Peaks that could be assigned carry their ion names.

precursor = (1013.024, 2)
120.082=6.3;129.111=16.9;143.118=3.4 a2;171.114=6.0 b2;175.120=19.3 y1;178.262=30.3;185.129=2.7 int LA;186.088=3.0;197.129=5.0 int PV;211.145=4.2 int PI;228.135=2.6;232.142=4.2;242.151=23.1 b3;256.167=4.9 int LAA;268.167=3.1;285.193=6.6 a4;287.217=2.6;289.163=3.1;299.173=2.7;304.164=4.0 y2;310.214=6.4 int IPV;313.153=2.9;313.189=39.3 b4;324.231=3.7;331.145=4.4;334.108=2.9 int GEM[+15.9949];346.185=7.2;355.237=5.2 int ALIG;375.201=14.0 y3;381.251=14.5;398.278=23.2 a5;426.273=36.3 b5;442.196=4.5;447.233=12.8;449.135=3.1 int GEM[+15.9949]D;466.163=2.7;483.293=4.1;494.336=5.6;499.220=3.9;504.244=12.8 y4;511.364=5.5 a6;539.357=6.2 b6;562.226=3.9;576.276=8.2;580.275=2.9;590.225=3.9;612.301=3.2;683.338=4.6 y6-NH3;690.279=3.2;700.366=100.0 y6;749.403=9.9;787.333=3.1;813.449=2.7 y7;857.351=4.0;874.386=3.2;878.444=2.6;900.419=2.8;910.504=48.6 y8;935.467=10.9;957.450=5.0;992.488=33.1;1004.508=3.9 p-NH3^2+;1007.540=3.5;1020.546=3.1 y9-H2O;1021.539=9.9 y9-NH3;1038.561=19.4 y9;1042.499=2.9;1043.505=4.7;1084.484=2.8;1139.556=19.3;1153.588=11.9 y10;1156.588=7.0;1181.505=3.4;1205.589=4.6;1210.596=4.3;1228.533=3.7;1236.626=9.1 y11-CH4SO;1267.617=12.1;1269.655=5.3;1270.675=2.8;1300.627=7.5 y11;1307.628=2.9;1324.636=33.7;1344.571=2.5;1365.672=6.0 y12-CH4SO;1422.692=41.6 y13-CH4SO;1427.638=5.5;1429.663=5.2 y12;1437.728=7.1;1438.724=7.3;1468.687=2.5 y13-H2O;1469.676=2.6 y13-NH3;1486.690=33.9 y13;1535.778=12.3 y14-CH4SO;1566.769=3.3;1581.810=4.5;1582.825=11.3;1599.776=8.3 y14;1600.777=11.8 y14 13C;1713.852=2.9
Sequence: GLAALIGEM[+15.9949]DQPIPVEAER
Certainty: 0.99
Modifications: oxidation on M9
Molecular formula: C87H145N23O30S
Intensity explained: 59%
Taxon: Rhizobium etli
Measured neutral mass: 2024.033 Da
Residues whose order the peaks leave open: G1-L2, P14-V15

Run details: The sample is from Rhizobium etli CFN 42. Sample details: strain: CFN42; material: bacteroids from root nodules; setting: symbiosis with Phaseolus vulgaris; time: 18 days post-inoculation. Digestion enzyme: trypsin. Precursors were fragmented using HCD; instrument: LTQ.